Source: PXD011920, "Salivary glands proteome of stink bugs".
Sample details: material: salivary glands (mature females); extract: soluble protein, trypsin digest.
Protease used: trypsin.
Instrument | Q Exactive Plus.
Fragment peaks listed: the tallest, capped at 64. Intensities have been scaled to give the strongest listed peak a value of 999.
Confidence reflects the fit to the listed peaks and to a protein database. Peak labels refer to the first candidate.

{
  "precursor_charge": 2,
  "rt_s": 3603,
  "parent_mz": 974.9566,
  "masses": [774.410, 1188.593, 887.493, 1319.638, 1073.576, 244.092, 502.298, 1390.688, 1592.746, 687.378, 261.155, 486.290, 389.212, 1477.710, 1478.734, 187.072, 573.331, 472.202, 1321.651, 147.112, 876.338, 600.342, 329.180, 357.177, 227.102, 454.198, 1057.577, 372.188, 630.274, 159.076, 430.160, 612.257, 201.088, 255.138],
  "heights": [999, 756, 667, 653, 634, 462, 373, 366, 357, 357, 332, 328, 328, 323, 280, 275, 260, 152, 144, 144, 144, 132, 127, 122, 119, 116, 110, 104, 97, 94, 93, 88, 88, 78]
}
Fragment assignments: {"774.410": "y7", "1188.593": "y10", "887.493": "y8", "1319.638": "y11", "1073.576": "y9", "244.092": "b3", "502.298": "y4", "1390.688": "y12", "1592.746": "y14", "687.378": "y6", "261.155": "y2", "389.212": "y3", "1477.710": "y13", "187.072": "b2", "573.331": "y5", "472.202": "b5", "147.112": "y1", "876.338": "b9", "329.180": "a4", "357.177": "b4", "454.198": "b5-H2O", "372.188": "y3-NH3", "630.274": "b7", "159.076": "a2", "612.257": "b7-H2O"}
Suggested sequence: GEGLDSAMDWLSNALQNK
Confidence: 99%
Close rivals: nothing close
Mods: none
Calculated monoisotopic mass: 1947.8996 Da
Mass error: -0.5 ppm
Intensity explained: 86%
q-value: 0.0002
Observed mass: 1947.899 Da